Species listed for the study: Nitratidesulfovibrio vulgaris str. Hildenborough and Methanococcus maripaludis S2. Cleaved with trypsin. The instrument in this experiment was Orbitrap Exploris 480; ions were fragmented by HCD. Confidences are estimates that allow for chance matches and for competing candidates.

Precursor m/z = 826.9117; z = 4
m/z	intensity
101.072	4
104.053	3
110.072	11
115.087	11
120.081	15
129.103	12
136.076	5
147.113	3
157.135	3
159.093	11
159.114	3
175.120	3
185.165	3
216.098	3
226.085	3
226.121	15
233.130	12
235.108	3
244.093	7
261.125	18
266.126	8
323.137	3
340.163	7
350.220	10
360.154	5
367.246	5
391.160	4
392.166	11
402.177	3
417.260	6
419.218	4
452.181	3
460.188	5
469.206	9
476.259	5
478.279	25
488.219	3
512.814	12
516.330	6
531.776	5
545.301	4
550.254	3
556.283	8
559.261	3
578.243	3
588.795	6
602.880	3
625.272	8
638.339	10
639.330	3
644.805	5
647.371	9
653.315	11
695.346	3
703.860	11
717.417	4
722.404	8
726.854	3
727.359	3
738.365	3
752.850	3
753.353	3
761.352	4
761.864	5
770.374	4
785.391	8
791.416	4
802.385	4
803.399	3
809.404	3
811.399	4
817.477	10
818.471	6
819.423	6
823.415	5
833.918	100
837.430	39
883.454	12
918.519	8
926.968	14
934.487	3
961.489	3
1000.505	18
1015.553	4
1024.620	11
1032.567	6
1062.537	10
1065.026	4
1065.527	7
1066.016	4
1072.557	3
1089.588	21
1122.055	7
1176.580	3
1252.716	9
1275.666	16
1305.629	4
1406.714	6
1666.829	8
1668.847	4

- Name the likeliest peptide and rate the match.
  VLHQPFDPQNEFSVPYMWGNTGLMVNRK (99%)

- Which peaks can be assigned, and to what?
  833.918: y14^2+; 837.430: b7; 478.279: b4; 1089.588: y10; 261.125: internal-PY; 1000.505: y17^2+; 1275.666: y11; 120.081: imm(F); 226.121: internal-QP; 926.968: y16^2+; 233.130: internal-PY-28; 129.103: y1-18; 883.454: y15^2+; 703.860: y12^2+; 653.315: b11^2+; 392.166: internal-PYM; 110.072: imm(H); 159.093: imm(W); 817.477: y7; 350.220: b3; 1062.537: b9; 638.339: y11^2+; 469.206: internal-PQNE; 647.371: y5; 722.404: b6; 266.126: internal-HQ; 785.391: y13^2+; 556.283: y14^3+; 918.519: y8; 1666.829: y14; 1065.527: y18^2+ iso1; 244.093: internal-NE; 1122.055: y19^2+; 340.163: internal-PQN; 1406.714: y12; 1032.567: y9; 588.795: b10^2+; 417.260: y3; 819.423: b7-18; 516.330: y4; 136.076: imm(Y); 531.776: b9^2+; 761.864: b13-17^2+; 823.415: y21^3+; 644.805: b11-17^2+; 101.072: imm(Q); 1305.629: b11; 419.218: b7^2+; 770.374: b13^2+; 1015.553: y9-17; 545.301: y10^2+; 811.399: b14-17^2+; 1065.026: y18^2+; 578.243: internal-PYMW; 226.085: internal-NE-18; 104.053: imm(M); 185.165: a2; 147.113: y1; 934.487: b8; 695.346: y12-17^2+; 1072.557: y10-17; 727.359: b12^2+ iso1; 1176.580: b10; 235.108: internal-FS; 216.098: internal-NT; 488.219: internal-QPFD; 726.854: b12^2+

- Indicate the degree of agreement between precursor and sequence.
  The m/z should be 826.9062 in theory, so the error is +6.6 ppm.

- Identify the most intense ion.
  The peak at m/z 833.918 belongs to y14^2+, i.e. the last 14 residues (PYMWGNTGLMVNRK), charge 2+.

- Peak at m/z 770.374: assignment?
  The m/z 770.374 peak is b13^2+, meaning the first 13 residues (VLHQPFDPQNEFS), charge 2+.